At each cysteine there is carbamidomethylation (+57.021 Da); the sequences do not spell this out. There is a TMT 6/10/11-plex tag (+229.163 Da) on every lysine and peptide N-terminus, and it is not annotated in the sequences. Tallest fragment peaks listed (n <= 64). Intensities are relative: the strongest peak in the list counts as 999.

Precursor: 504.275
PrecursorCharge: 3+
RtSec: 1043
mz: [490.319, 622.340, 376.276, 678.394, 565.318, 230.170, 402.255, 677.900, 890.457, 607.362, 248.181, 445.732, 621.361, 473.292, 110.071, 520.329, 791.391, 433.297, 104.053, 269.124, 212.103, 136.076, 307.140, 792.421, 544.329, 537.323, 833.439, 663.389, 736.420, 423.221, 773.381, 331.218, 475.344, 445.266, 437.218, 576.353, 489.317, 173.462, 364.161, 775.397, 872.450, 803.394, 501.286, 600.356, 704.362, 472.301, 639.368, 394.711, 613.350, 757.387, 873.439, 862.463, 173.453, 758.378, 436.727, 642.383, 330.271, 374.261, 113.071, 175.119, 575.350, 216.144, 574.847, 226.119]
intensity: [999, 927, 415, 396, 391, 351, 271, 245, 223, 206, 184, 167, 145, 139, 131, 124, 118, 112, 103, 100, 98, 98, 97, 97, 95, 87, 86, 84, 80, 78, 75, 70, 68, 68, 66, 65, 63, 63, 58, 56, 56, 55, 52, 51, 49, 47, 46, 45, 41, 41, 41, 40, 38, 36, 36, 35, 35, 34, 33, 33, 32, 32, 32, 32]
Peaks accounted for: y1 +K = 376.276, y2 +N = 490.319, y3 +M = 621.361, y5 +NG = 792.421, b1 +T = 331.218, b2 +A = 402.255, b3 +Y = 565.318, b4 +G = 622.340, b6 +PN = 833.439, b7 +G = 890.457, y2-NH3 = 473.292, y5-NH3 = 775.397, y6-NH3^2 = 436.727, b7-H2O = 872.450, b7-NH3 = 873.439, a2 = 374.261, a3 = 537.323, a7 = 862.463, internal PN = 212.103, internal GPN = 269.124, imm M = 104.053, imm Y = 136.076, intact tag = 230.170
Rank 1: TAYGPNGMNK
Chance of being right: 99%
Mods: only the fixed ones | Formula: C60[13C]8H109N15[15N]2O19S | Monoisotopic mass: 1509.8015 Da | Source protein: T-complex protein 1 subunit theta (CCT8, P50990) | Residues: 45-54 | Order not fixed by the main ion series: none

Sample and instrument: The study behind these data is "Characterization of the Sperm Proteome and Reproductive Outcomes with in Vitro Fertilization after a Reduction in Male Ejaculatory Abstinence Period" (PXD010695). Species sampled: Homo sapiens. Sample details: material: sperm from semen; clinical group: normal. Peptides were produced with trypsin as the protease. The measurements used Orbitrap Fusion as the mass spectrometer and HCD for fragmentation.